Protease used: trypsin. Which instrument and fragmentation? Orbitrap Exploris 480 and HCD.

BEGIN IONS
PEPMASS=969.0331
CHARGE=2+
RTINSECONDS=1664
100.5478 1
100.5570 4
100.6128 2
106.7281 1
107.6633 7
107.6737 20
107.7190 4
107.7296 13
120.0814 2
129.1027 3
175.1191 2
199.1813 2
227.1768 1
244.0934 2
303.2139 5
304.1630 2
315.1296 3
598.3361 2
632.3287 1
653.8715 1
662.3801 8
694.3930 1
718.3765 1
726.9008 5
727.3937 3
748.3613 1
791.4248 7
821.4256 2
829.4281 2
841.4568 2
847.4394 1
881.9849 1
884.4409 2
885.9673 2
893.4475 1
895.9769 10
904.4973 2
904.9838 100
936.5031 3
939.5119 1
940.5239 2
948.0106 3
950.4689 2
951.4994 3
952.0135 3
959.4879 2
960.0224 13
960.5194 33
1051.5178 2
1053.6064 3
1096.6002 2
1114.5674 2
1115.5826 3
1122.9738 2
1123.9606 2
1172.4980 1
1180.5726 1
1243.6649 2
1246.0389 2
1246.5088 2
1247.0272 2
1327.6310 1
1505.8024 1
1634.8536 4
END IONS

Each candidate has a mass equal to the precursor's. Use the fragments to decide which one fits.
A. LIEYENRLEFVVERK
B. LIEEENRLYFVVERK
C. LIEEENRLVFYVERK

Answer C: LIEEENRLVFYVERK. Compare the matched b and y ions: 6 for A, 11 for B and 15 for C.

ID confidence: very strong, 99%
Peak labels: 120.08 is F immonium, 129.10 is y1-H2O, 199.18 is a2, 227.18 is b2, 303.21 is y2, 653.87 is y10-NH3(2+), 662.38 is y10(2+), 694.39 is y5, 726.90 is y11(2+), 791.42 is y12(2+), 841.46 is y6, 847.44 is y13-NH3(2+), 884.44 is b7, 895.98 is b14(2+), 940.52 is y7, 960.02 is prec-H2O(2+), 960.52 is prec-NH3(2+), 1053.61 is y8, 1096.60 is b9, 1243.66 is b10, 1505.80 is b12, 1634.85 is b13